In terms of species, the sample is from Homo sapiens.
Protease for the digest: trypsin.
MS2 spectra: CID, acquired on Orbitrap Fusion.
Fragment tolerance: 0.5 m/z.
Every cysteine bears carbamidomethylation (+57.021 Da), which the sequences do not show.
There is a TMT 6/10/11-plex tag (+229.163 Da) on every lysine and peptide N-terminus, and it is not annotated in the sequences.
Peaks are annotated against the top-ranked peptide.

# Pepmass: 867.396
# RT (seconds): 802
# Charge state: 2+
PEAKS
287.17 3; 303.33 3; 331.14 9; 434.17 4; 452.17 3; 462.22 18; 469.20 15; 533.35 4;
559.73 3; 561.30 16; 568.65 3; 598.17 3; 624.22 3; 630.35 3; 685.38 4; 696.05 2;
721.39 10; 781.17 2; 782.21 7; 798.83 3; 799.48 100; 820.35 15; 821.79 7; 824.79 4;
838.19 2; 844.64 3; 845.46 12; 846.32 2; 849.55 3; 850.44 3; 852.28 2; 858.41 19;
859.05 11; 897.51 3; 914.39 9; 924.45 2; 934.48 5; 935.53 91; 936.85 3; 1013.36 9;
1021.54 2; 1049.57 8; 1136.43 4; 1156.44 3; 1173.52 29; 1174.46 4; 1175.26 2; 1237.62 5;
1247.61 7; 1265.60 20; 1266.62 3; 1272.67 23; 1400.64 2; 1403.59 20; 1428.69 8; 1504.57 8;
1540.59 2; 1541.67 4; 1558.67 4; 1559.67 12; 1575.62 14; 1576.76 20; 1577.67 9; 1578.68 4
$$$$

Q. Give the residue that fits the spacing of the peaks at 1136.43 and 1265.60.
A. Between the peaks lies a gap of 129.17, matching glutamate (E), for which the residue mass is 129.04.

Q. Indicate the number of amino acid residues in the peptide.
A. It has 12 residues.

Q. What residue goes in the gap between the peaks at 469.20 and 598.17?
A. The peaks are 128.97 apart, matching glutamate (E) with residue mass 129.04.

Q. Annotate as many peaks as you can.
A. 469.20: y3 +YMR | 598.17: y4 +E | 685.38: y5 +S | 799.48: y6 +N | 914.39: y7 +D | 1013.36: y8 +V | 1173.52: y9 +C | 1272.67: y10 +V | 1403.59: y11 +M | 331.14: b1 +T | 462.22: b2 +M | 561.30: b3 +V | 721.39: b4 +C | 820.35: b5 +V | 935.53: b6 +D | 1049.57: b7 +N | 1136.43: b8 +S | 1265.60: b9 +E | 1428.69: b10 +Y | 1559.67: b11 +M | 452.17: y3-NH3 | 1156.44: y9-NH3 | 1247.61: b9-H2O | 1541.67: b11-H2O | 303.33: a1 | 434.17: a2 | 533.35: a3 | 1021.54: a7 | 1237.62: a9 | 1400.64: a10 | 858.41: precursor-H2O++ | 1174.46: y9 isotope | 1266.62: b9 isotope

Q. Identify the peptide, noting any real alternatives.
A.
1) TMVCVDNSEYMR, 99%

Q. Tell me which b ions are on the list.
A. b1, b2, b3, b4, b5, b6, b7, b8, b9, b10 and b11.

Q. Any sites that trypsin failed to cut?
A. No.